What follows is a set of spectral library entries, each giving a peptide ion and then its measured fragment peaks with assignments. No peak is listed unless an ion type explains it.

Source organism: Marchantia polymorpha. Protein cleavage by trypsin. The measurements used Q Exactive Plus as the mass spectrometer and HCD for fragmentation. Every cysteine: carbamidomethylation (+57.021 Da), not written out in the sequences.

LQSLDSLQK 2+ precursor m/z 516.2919
mz: 101.07; relInt: 9; label: imm Q
mz: 129.10; relInt: 9; label: y1-H2O
mz: 147.11; relInt: 11; label: y1
mz: 225.12; relInt: 26; label: b2-NH3
mz: 242.15; relInt: 38; label: b2
mz: 258.14; relInt: 12; label: y2-NH3
mz: 275.17; relInt: 16; label: y2
mz: 450.74; relInt: 17; label: y8-H2O^2+
mz: 475.29; relInt: 17; label: y4
mz: 590.31; relInt: 14; label: y5
mz: 703.39; relInt: 13; label: y6
mz: 790.43; relInt: 100; label: y7
Confidence: 99%

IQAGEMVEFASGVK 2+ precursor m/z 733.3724
mz: 129.10; relInt: 10; label: y1-H2O
mz: 130.09; relInt: 4; label: y1-NH3
mz: 147.11; relInt: 9; label: y1
mz: 172.11; relInt: 4; label: int(QA-CO)
mz: 187.07; relInt: 6; label: int(GE)
mz: 200.10; relInt: 6; label: int(QA)
mz: 214.15; relInt: 6; label: a2
mz: 225.12; relInt: 24; label: b2-NH3
mz: 242.15; relInt: 72; label: b2
mz: 258.11; relInt: 4; label: int(AGE)
mz: 303.20; relInt: 5; label: y3
mz: 313.19; relInt: 14; label: b3
mz: 390.23; relInt: 11; label: y4
mz: 461.27; relInt: 8; label: y5
mz: 608.34; relInt: 19; label: y6
mz: 667.82; relInt: 23; label: y13-H2O^2+
mz: 737.38; relInt: 23; label: y7
mz: 836.45; relInt: 20; label: y8
mz: 967.49; relInt: 26; label: y9
mz: 1096.53; relInt: 8; label: y10
mz: 1153.55; relInt: 36; label: y11
mz: 1224.59; relInt: 100; label: y12
mz: 1335.63; relInt: 10; label: y13-NH3
Confidence: 99%

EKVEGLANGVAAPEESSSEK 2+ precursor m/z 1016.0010
mz: 129.10; relInt: 15; label: y1-H2O
mz: 240.13; relInt: 24; label: b2-H2O
mz: 258.14; relInt: 11; label: b2
mz: 357.21; relInt: 27; label: b3
mz: 363.19; relInt: 8; label: y3
mz: 450.22; relInt: 11; label: y4
mz: 486.26; relInt: 18; label: b4
mz: 537.25; relInt: 22; label: y5
mz: 638.36; relInt: 10; label: b6-H2O
mz: 656.36; relInt: 11; label: b6
mz: 666.29; relInt: 8; label: y6
mz: 709.38; relInt: 10; label: b7-H2O
mz: 727.39; relInt: 13; label: b7
mz: 841.45; relInt: 11; label: b8
mz: 892.39; relInt: 100; label: y8
mz: 963.42; relInt: 46; label: y9
mz: 997.51; relInt: 12; label: b10
mz: 1006.99; relInt: 48; label: p-H2O^2+
mz: 1007.48; relInt: 65; label: p-NH3^2+
mz: 1034.46; relInt: 66; label: y10
mz: 1068.56; relInt: 10; label: b11
mz: 1133.52; relInt: 16; label: y11
mz: 1139.60; relInt: 26; label: b12
mz: 1190.56; relInt: 30; label: y12
mz: 1304.60; relInt: 23; label: y13
mz: 1375.63; relInt: 35; label: y14
mz: 1545.72; relInt: 13; label: y16
mz: 1546.72; relInt: 15; label: y16 isotope
Confidence: 99%